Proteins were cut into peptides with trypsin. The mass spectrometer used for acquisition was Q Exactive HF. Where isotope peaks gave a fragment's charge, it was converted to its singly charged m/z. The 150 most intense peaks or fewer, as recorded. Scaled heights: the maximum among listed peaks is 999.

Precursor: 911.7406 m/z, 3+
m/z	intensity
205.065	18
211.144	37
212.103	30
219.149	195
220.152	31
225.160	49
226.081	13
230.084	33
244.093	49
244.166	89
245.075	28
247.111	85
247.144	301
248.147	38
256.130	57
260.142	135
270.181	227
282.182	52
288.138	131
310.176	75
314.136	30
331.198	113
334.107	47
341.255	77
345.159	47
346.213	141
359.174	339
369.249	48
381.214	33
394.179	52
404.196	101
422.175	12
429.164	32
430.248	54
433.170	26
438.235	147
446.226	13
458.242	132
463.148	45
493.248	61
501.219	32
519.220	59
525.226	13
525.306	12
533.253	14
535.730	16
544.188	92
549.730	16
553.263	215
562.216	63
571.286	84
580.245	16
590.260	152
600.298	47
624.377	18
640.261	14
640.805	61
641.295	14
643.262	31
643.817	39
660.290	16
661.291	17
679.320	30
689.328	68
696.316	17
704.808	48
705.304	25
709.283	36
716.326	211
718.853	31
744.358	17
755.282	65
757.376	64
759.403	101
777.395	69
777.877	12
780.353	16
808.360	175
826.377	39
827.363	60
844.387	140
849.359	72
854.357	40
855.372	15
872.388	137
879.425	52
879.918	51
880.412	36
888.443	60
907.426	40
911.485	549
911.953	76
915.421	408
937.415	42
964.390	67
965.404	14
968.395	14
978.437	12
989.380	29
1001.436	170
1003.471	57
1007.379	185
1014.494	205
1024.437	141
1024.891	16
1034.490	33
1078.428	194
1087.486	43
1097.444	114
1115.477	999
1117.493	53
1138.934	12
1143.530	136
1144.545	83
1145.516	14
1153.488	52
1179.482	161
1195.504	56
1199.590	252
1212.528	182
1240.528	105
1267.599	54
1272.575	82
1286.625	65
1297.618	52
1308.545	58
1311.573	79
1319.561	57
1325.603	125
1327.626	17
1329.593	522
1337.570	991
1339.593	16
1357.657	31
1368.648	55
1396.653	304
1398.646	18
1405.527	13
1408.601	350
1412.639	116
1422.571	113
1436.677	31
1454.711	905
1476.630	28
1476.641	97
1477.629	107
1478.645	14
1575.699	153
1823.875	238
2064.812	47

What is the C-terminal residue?
Lysine, written K.

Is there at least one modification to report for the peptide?
Modifications to report: none.

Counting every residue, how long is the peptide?
25 amino acid residues.

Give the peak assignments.
internal APS 256.130
internal PIA 282.182
internal PSE 314.136
y3 331.198
y4 446.226
b8 2+ 501.219
y5 533.253
b9-NH3 2+ 549.730
b5-H2O 553.263
b5 571.286
y13-H2O 2+ 660.290
y14 2+ 704.808
y14 2+ isotope 705.304
b6 757.376
y8 808.360
b7-NH3 855.372
b7 872.388
y9 937.415
b8 1001.436
y10 1024.437
a9 1087.486
b9 1115.477
y11 1153.488
b10-NH3 1195.504
b10 1212.528
y12 1240.528
a11 1297.618
y13-H2O 1319.561
b11 1325.603
y13 1337.570
a12 1368.648
b12 1396.653
y14 1408.601

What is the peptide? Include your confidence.
1. RGEIDWDENPIAPSESESSTSDPSK (98%)

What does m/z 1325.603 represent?
m/z 1325.603 corresponds to b11, i.e. the first 11 residues (RGEIDWDENPI), charge 1+.